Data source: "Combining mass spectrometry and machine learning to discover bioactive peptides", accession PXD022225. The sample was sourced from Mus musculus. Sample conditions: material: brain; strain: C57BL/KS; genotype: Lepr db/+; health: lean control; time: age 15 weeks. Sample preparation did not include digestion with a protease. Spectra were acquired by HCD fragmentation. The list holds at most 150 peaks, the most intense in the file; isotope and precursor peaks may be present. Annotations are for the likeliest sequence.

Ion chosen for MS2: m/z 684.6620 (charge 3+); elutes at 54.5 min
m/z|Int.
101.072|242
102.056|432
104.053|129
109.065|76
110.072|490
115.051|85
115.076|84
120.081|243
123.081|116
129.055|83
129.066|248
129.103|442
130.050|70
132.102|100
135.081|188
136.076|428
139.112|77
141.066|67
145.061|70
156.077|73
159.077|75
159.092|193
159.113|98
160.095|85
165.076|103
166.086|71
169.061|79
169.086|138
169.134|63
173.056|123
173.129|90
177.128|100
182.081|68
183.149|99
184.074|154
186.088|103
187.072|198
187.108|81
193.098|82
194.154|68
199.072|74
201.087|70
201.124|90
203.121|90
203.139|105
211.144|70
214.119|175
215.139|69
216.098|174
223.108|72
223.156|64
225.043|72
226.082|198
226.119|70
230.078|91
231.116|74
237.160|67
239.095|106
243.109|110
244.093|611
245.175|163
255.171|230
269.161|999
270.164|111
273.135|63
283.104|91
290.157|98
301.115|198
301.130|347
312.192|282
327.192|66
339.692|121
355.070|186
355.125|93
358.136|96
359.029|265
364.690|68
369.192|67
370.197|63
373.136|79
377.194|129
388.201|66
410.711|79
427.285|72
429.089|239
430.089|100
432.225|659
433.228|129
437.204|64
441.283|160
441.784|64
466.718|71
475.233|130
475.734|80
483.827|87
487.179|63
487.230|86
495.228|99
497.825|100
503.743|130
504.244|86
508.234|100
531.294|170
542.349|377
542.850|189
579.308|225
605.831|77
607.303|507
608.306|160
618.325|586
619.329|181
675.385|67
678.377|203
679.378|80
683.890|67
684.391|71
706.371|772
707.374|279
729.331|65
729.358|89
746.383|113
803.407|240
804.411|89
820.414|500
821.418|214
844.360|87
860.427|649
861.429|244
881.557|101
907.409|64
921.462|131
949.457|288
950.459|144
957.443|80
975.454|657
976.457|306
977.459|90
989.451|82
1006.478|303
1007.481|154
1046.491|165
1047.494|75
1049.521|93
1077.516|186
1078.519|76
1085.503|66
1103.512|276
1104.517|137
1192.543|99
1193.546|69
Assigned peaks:
- y(1) +I, 132.102
- y(2) +H, 269.161
- y(3) +Y, 432.225
- y(4) +V, 531.294
- y(5) +S, 618.325
- y(6) +Q, 746.383
- y(7) +G, 803.407
- y(8) +G, 860.427
- y(9) +D, 975.454
- y(10) +A, 1046.491
- y(11) +G, 1103.512
- b(3) +GYR, 377.194
- b(4) +M, 508.234
- b(5) +V, 607.303
- b(6) +V, 706.371
- b(7) +N, 820.414
- b(7)^2+, 410.711
- b(8) +E, 949.457
- b(8)^2+, 475.233
- b(9) +G, 1006.478
- b(9)^2+, 503.743
- b(10) +A, 1077.516
- b(11) +D, 1192.543
- y(6)-17, 729.358
- y(6)-18^2+, 364.690
- y(9)-18, 957.443
- y(11)-18, 1085.503
- b(8)-17^2+, 466.718
- b(9)-17, 989.451
- b(9)-17^2+, 495.228
- a(2), 193.098
- a(5), 579.308
- a(6), 678.377
- a(8), 921.462
- a(10), 1049.521
- GG internal, 115.051
- GA internal, 129.066
- DG-28 internal, 145.061
- EG-28 internal, 159.077
- SV-28 internal, 159.113
- EG-18 internal, 169.061
- DG internal, 173.056
- GQ internal, 186.088
- EG internal, 187.072
- SV internal, 187.108
- MV-28 internal, 203.121
- VN internal, 214.119
- QS internal, 216.098
- NE-18 internal, 226.082
- DGG internal, 230.078
- MV internal, 231.116
- GGQ internal, 243.109
- NE internal, 244.093
- YH-28 internal, 273.135
- NEG-18 internal, 283.104
- NEG internal, 301.115
- YH internal, 301.130
- DGGQ internal, 358.136
- EGAD internal, 373.136
- SVYH internal, 487.230
- Q immonium, 101.072
- E immonium, 102.056
- M immonium, 104.053
- H immonium, 110.072
- Y immonium, 136.076
- y(2) isotope, 270.164
- y(3) isotope, 433.228
- b(8)^2+ isotope, 475.734
- b(9)^2+ isotope, 504.244
- b(5) isotope, 608.306
- y(5) isotope, 619.329
- a(6) isotope, 679.378
- b(6) isotope, 707.374
- y(7) isotope, 804.411
- b(7) isotope, 821.418
- y(8) isotope, 861.429
- b(8) isotope, 950.459
- y(9) isotope, 976.457
- y(9) 2nd isotope, 977.459
- b(9) isotope, 1007.481
- y(10) isotope, 1047.494
- b(10) isotope, 1078.519
- y(11) isotope, 1104.517
- b(11) isotope, 1193.546
Potential peptides:
1. GYRMVVNEGADGGQSVYHI [confident, 99%]
Calculated monoisotopic mass: 2050.9531 Da | Precursor mass error: +5.4 ppm | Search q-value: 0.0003 | From protein: Adenosine 5'-monophosphoramidase HINT1 (Hint1, P70349) | Taxon: Mus musculus | Order taken from the database: G1-R3